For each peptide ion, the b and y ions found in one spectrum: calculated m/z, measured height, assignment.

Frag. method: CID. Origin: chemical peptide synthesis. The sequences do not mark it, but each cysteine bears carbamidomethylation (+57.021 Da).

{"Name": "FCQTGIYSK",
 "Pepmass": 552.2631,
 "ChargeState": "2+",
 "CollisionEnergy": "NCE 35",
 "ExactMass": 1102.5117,
 "mass_to_charge": [957.413, 956.451, 870.381, 796.420, 707.318, 668.361, 594.234, 567.314, 537.213, 510.292, 436.165, 398.714, 397.208, 308.106, 234.145],
 "I": [7, 7, 6, 100, 11, 37, 2, 18, 13, 7, 9, 3, 27, 37, 8],
 "annotation": ["b8", "y8", "b7", "y7", "b6", "y6", "b5", "y5", "b4", "y4", "b3", "y7^2", "y3", "b2", "y2"]}

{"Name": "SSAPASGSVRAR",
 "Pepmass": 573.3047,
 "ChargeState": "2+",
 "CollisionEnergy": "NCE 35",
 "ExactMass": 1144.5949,
 "mass_to_charge": [971.490, 900.453, 803.448, 744.352, 732.411, 645.284, 588.358, 558.252, 529.789, 501.230, 486.273, 450.754, 414.198, 402.257, 366.709, 343.161, 246.108, 175.119],
 "I": [16, 17, 7, 5, 9, 10, 2, 20, 9, 4, 30, 100, 3, 3, 5, 2, 5, 6],
 "annotation": ["b11", "b10", "y8", "b9", "y7", "b8", "y5", "b7", "y11^2", "b6", "y10^2", "y9^2", "b5", "y3", "y7^2", "b4", "b3", "y1"]}

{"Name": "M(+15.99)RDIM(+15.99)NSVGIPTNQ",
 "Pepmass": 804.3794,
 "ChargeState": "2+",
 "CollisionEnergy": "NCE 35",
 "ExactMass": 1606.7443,
 "mass_to_charge": [1347.640, 1149.539, 1036.455, 979.434, 880.365, 793.333, 731.345, 730.862, 728.394, 679.290, 629.325, 623.800, 572.304, 459.220, 440.686, 261.119],
 "I": [2, 100, 2, 14, 2, 2, 9, 3, 1, 1, 5, 1, 2, 60, 2, 2],
 "annotation": ["b12", "b10", "b9", "b8", "b7", "b6", "b13^2", "y13^2", "y7", "b5", "y6", "b11^2", "y5", "y4", "b7^2", "y2"]}

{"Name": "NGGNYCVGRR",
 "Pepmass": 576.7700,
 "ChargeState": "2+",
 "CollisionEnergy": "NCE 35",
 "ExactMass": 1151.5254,
 "mass_to_charge": [978.421, 924.447, 822.320, 810.404, 765.298, 666.230, 647.341, 519.749, 506.199, 491.238, 489.714, 487.310, 462.727, 405.706, 388.242, 343.136, 331.220, 324.174, 229.093, 175.119, 172.072],
 "I": [100, 17, 7, 8, 10, 3, 13, 73, 38, 70, 62, 25, 42, 30, 18, 17, 8, 10, 23, 37, 8],
 "annotation": ["b9", "y7", "b8", "y6", "b7", "b6", "y5", "y9^2", "b5", "y8^2", "b9^2", "y4", "y7^2", "y6^2", "y3", "b4", "y2", "y5^2", "b3", "y1", "b2"]}

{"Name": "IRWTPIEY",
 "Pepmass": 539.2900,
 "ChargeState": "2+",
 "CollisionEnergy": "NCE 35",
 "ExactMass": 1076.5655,
 "mass_to_charge": [896.499, 808.388, 767.456, 654.372, 622.308, 557.319, 521.261, 456.272, 448.753, 424.208, 384.232, 327.690, 311.124, 279.163, 270.192, 182.081],
 "I": [100, 8, 66, 3, 2, 44, 82, 29, 86, 3, 5, 3, 21, 3, 6, 35],
 "annotation": ["b7", "y6", "b6", "b5", "y5", "b4", "y4", "b3", "b7^2", "y3", "b6^2", "b5^2", "y2", "b4^2", "b2", "y1"]}

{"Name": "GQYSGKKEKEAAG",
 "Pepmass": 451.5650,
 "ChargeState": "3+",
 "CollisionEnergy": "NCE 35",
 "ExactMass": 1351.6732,
 "mass_to_charge": [639.328, 604.294, 584.304, 568.291, 503.769, 502.772, 475.251, 459.256, 439.722, 436.183, 430.745, 366.698, 349.151, 186.087],
 "I": [13, 5, 100, 1, 3, 30, 1, 2, 92, 4, 8, 4, 2, 13],
 "annotation": ["b12^2", "y6", "y11^2", "b10^2", "b9^2", "y10^2", "y5", "y9^2", "b8^2", "b4", "y8^2", "y7^2", "b3", "b2"]}

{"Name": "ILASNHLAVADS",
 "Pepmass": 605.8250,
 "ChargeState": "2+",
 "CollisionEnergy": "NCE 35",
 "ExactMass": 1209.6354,
 "mass_to_charge": [1105.600, 990.573, 984.474, 919.536, 913.437, 820.468, 749.430, 575.304, 553.304, 549.283, 499.287, 495.790, 492.741, 462.219, 460.272, 391.182, 298.213, 292.114, 227.175, 221.077],
 "I": [3, 12, 9, 21, 11, 15, 3, 2, 100, 4, 1, 9, 1, 2, 4, 5, 1, 3, 3, 4],
 "annotation": ["b11", "b10", "y10", "b9", "y9", "b8", "b7", "y6", "b11^2", "y11^2", "b5", "b10^2", "y10^2", "y5", "b9^2", "y4", "b3", "y3", "b2", "y2"]}

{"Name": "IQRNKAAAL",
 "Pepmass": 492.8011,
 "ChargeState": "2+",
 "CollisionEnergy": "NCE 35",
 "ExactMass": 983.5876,
 "mass_to_charge": [871.511, 853.500, 782.463, 743.452, 711.426, 640.389, 587.351, 512.294, 473.308, 436.259, 427.254, 398.251, 391.735, 372.230, 356.217, 345.213, 320.698, 274.176, 242.150, 203.139],
 "I": [2, 3, 11, 4, 20, 24, 2, 4, 3, 74, 100, 3, 44, 4, 19, 3, 4, 4, 6, 7],
 "annotation": ["y8", "b8", "b7", "y7", "b6", "b5", "y6", "b4", "y5", "y8^2", "b8^2", "b3", "b7^2", "y7^2", "b6^2", "y4", "b5^2", "y3", "b2", "y2"]}

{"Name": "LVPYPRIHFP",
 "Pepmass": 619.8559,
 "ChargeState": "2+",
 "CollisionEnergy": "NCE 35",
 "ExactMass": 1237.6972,
 "mass_to_charge": [1026.552, 976.573, 766.436, 570.329, 563.314, 562.324, 513.780, 488.790, 263.139, 213.160],
 "I": [9, 4, 4, 1, 7, 12, 100, 1, 3, 1],
 "annotation": ["y8", "b8", "y6", "b5", "y9^2", "b9^2", "y8^2", "b8^2", "y2", "b2"]}

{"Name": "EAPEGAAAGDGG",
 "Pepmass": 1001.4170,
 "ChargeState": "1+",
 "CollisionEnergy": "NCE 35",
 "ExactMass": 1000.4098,
 "mass_to_charge": [926.385, 869.364, 801.337, 754.337, 697.315, 626.278, 575.242, 555.241, 447.183],
 "I": [7, 21, 100, 7, 23, 11, 4, 4, 4],
 "annotation": ["b11", "b10", "y10", "b9", "b8", "b7", "y8", "b6", "y6"]}

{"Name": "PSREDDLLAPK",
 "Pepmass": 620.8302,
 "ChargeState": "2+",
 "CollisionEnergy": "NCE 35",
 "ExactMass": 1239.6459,
 "mass_to_charge": [1094.548, 997.495, 926.458, 900.467, 813.374, 771.425, 700.290, 656.398, 585.263, 572.304, 547.777, 541.371, 528.788, 499.251, 463.733, 428.287, 407.190, 341.193, 315.203, 244.166],
 "I": [1, 100, 21, 2, 8, 1, 35, 8, 15, 2, 2, 29, 3, 2, 4, 3, 4, 2, 8, 31],
 "annotation": ["b10", "b9", "b8", "y8", "b7", "y7", "b6", "y6", "b5", "y10^2", "b10^2", "y5", "y9^2", "b9^2", "b8^2", "y4", "b7^2", "b3", "y3", "y2"]}